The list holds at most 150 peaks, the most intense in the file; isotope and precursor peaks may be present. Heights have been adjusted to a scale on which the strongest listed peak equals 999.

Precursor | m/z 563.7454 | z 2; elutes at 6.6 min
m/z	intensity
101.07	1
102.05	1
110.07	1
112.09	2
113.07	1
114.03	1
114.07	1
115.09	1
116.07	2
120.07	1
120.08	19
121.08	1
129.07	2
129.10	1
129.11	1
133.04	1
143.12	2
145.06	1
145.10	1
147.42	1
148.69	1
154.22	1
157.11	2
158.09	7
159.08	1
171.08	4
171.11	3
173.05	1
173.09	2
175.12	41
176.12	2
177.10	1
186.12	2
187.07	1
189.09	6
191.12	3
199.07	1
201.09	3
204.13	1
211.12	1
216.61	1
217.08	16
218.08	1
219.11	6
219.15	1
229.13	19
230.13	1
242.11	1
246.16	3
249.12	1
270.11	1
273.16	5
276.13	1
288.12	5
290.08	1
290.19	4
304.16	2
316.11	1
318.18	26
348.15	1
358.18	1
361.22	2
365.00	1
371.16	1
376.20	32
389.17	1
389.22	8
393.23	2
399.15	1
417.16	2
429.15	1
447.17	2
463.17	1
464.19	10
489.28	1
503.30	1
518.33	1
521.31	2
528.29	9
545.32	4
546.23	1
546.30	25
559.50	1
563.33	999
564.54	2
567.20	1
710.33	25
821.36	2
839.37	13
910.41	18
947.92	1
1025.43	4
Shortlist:
1. TDAEFVC[+57.0215]ER (prob. 99%)
Elemental formula: C46H71N13O18S
Mass error: +0.2 ppm
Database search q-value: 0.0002
Observed mass: 1125.476 Da
Order taken from the database: F5-V6
Peaks accounted for: immonium E (102.05) | immonium R-NH3 (112.09) | immonium F (120.08) | immonium F M+1 (121.08) | immonium R (129.11) | immonium C(cam) (133.04) | y1-H2O (157.11) | y1-NH3 (158.09) | internal DA-CO (159.08) | internal AE-CO (173.09) | y1 (175.12) | y1 M+1 (176.12) | internal DA (187.07) | a2 (189.09) | b2-H2O (199.07) | internal AE (201.09) | b2 (217.08) | b2 M+1 (218.08) | b3-H2O (270.11) | b3 (288.12) | internal C[+57.0215]E (290.08) | y2 (304.16) | internal DAE (316.11) | internal AEF (348.15) | a4 (389.17) | b4-H2O (399.15) | b4 (417.16) | y3-NH3 (447.17) | y3 (464.19) | y4-NH3 (546.23) | y5 (710.33) | y6-H2O (821.36) | y6 (839.37) | y7 (910.41) | y8 (1025.43)

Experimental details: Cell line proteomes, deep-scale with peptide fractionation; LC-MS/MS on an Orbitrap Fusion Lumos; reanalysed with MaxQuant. Enzymatic digestion was performed using trypsin. These spectra were measured on Orbitrap Fusion Lumos.